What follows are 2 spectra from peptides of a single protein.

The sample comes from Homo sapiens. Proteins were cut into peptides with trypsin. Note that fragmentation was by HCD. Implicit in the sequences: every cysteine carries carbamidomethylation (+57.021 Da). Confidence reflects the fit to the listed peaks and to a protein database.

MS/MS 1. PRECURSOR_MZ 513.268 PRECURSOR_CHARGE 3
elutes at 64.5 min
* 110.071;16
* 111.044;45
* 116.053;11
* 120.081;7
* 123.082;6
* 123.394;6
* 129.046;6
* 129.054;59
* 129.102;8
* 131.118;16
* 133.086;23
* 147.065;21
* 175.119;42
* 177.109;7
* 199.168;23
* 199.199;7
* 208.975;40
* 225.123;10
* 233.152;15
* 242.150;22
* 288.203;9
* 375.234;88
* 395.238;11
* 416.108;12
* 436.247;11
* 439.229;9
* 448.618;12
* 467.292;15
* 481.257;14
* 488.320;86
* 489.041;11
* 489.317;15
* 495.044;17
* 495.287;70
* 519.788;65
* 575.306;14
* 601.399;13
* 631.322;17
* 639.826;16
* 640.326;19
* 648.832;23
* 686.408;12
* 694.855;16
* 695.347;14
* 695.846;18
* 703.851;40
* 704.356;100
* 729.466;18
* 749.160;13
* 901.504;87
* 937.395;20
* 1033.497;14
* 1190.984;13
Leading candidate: LQEEHGDQLLSIR (firm)
Identified fragments:
* 110.071;16 = imm(H)
* 111.044;45 = unassigned
* 116.053;11 = unassigned
* 120.081;7 = unassigned
* 123.082;6 = unassigned
* 123.394;6 = unassigned
* 129.046;6 = unassigned
* 129.054;59 = unassigned
* 129.102;8 = unassigned
* 131.118;16 = unassigned
* 133.086;23 = unassigned
* 147.065;21 = unassigned
* 175.119;42 = y1+
* 177.109;7 = unassigned
* 199.168;23 = unassigned
* 199.199;7 = unassigned
* 208.975;40 = unassigned
* 225.123;10 = b2-NH3+
* 233.152;15 = unassigned
* 242.150;22 = b2+
* 288.203;9 = y2+
* 375.234;88 = y3+
* 395.238;11 = unassigned
* 416.108;12 = unassigned
* 436.247;11 = unassigned
* 439.229;9 = unassigned
* 448.618;12 = unassigned
* 467.292;15 = unassigned
* 481.257;14 = unassigned
* 488.320;86 = y4+
* 489.041;11 = unassigned
* 489.317;15 = unassigned
* 495.044;17 = unassigned
* 495.287;70 = unassigned
* 519.788;65 = y9++
* 575.306;14 = y10-H2O++
* 601.399;13 = y5+
* 631.322;17 = unassigned
* 639.826;16 = y11-H2O++
* 640.326;19 = y11-NH3++
* 648.832;23 = y11++
* 686.408;12 = unassigned
* 694.855;16 = unassigned
* 695.347;14 = unassigned
* 695.846;18 = unassigned
* 703.851;40 = y12-H2O++
* 704.356;100 = y12-NH3++
* 729.466;18 = y6+
* 749.160;13 = unassigned
* 901.504;87 = y8+
* 937.395;20 = b8+
* 1033.497;14 = unassigned
* 1190.984;13 = unassigned

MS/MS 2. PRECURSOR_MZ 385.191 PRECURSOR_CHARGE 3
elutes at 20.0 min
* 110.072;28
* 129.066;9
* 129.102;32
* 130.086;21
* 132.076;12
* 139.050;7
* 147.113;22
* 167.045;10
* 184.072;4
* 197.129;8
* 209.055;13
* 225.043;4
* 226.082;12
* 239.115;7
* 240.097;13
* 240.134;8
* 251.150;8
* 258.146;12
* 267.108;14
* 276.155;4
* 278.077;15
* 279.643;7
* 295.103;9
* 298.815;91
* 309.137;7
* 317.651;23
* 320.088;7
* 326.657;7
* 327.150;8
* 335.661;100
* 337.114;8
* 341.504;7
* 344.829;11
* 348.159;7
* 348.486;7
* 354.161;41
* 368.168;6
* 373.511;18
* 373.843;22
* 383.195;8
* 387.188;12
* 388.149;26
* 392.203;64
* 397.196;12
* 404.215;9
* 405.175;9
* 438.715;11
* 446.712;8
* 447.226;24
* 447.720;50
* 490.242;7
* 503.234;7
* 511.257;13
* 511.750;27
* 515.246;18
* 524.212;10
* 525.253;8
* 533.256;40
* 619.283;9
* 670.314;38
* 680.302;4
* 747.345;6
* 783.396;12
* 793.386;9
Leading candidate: NQQIHEQEK (firm)
Identified fragments:
* 110.072;28 = imm(H)
* 129.066;9 = unassigned
* 129.102;32 = y1-H2O+
* 130.086;21 = y1-NH3+
* 132.076;12 = unassigned
* 139.050;7 = unassigned
* 147.113;22 = y1+
* 167.045;10 = unassigned
* 184.072;4 = unassigned
* 197.129;8 = unassigned
* 209.055;13 = unassigned
* 225.043;4 = unassigned
* 226.082;12 = b2-NH3+
* 239.115;7 = int. HE-CO
* 240.097;13 = unassigned
* 240.134;8 = unassigned
* 251.150;8 = int. IH
* 258.146;12 = y2-H2O+
* 267.108;14 = int. HE
* 276.155;4 = y2+
* 278.077;15 = unassigned
* 279.643;7 = unassigned
* 295.103;9 = unassigned
* 298.815;91 = unassigned
* 309.137;7 = unassigned
* 317.651;23 = unassigned
* 320.088;7 = unassigned
* 326.657;7 = y5-H2O++
* 327.150;8 = y5-NH3++
* 335.661;100 = y5++
* 337.114;8 = unassigned
* 341.504;7 = unassigned
* 344.829;11 = unassigned
* 348.159;7 = unassigned
* 348.486;7 = unassigned
* 354.161;41 = unassigned
* 368.168;6 = unassigned
* 373.511;18 = unassigned
* 373.843;22 = unassigned
* 383.195;8 = y6-H2O++
* 387.188;12 = y3-NH3+
* 388.149;26 = unassigned
* 392.203;64 = y6++
* 397.196;12 = unassigned
* 404.215;9 = y3+
* 405.175;9 = unassigned
* 438.715;11 = unassigned
* 446.712;8 = unassigned
* 447.226;24 = y7-H2O++
* 447.720;50 = y7-NH3++
* 490.242;7 = unassigned
* 503.234;7 = unassigned
* 511.257;13 = y8-H2O++
* 511.750;27 = y8-NH3++
* 515.246;18 = y4-H2O+
* 524.212;10 = int. HEQE
* 525.253;8 = unassigned
* 533.256;40 = y4+
* 619.283;9 = unassigned
* 670.314;38 = y5+
* 680.302;4 = unassigned
* 747.345;6 = unassigned
* 783.396;12 = y6+
* 793.386;9 = unassigned

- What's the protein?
  Microtubule-associated tumor suppressor candidate 2 (MTUS2, Q5JR59).

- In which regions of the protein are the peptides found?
  LQEEHGDQLLSIR (1115-1127), NQQIHEQEK (1250-1258).

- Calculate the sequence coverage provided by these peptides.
  2% (22 of 1369 residues).